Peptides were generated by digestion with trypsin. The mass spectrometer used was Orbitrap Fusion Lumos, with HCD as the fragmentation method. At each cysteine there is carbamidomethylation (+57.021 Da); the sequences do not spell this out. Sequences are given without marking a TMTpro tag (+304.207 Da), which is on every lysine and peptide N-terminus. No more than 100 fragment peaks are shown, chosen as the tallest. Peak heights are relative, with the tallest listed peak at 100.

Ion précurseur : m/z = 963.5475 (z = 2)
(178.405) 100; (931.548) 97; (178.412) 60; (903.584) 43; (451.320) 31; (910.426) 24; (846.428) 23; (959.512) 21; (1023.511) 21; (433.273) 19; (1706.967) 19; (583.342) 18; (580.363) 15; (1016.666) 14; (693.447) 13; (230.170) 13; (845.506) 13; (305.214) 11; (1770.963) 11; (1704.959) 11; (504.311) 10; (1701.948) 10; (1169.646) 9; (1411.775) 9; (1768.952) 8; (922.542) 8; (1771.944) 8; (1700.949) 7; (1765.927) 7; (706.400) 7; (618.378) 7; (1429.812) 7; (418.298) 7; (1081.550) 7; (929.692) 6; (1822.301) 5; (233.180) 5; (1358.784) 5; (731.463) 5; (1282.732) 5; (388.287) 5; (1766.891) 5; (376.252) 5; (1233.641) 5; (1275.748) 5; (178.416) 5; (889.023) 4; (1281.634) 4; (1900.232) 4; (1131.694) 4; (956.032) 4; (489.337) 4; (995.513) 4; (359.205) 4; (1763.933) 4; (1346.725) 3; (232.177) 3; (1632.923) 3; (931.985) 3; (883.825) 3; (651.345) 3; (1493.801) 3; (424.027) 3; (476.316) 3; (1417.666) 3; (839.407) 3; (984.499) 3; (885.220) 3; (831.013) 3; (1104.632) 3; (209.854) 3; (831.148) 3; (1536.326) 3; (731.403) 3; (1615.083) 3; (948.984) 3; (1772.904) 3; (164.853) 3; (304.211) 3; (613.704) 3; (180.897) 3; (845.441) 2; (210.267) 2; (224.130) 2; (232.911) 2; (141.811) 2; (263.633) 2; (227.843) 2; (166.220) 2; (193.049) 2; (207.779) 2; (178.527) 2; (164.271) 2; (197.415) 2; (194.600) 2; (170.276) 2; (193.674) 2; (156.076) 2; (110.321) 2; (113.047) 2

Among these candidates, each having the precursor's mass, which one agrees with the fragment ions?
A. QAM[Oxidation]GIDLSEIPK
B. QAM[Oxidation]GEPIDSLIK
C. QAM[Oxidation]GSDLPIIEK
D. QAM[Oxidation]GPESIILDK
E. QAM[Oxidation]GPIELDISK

Candidate C. Matched b and y ions: 6 for A, 6 for B, 14 for C, 6 for D and 6 for E.

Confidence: high, 99%
Labelled peaks:
mz,ion
305.214,intact tag
433.273,b1
451.320,y1
476.316,a2
504.311,b2
580.363,y2
651.345,b3
693.447,y3
731.403,b5-CH4SO
846.428,b6-CH4SO
903.584,y5
910.426,b6
931.548,parent-CH4SO++
959.512,b7-CH4SO
995.513,a7
1016.666,y6
1023.511,b7
1131.694,y7
1169.646,b9-CH4SO
1233.641,b9
1275.748,y9
1282.732,b10-CH4SO
1346.725,b10
1358.784,y10-CH4SO
1411.775,b11-CH4SO